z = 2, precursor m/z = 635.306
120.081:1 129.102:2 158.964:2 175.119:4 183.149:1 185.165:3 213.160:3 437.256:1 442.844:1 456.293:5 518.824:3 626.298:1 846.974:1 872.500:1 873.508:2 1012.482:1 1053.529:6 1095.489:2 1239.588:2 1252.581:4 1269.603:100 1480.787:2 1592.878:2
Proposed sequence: SENSVESLLNR with a sodium ion in place of a proton (+21.982 Da) (unlocalised)
Conf.: 35%
Ion assignments:
1269.603 parent
1053.529 y9
175.119 y1
1095.489 b10
626.298 parent-H2O(2+)

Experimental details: The origin of the sample is Nitrososphaera viennensis EN76. The sample: strain: EN76; material: membrane fraction; medium: freshwater medium with ammonium chloride and pyruvate; setting: continuous bioreactor culture; extract: n-dodecyl-beta-D-maltoside solubilised membrane proteins, gel bands. Digested with trypsin. Tandem mass spectra were obtained on Q Exactive HF. Fragment m/z values are singly charged equivalents where a charge could be assigned, and as recorded otherwise.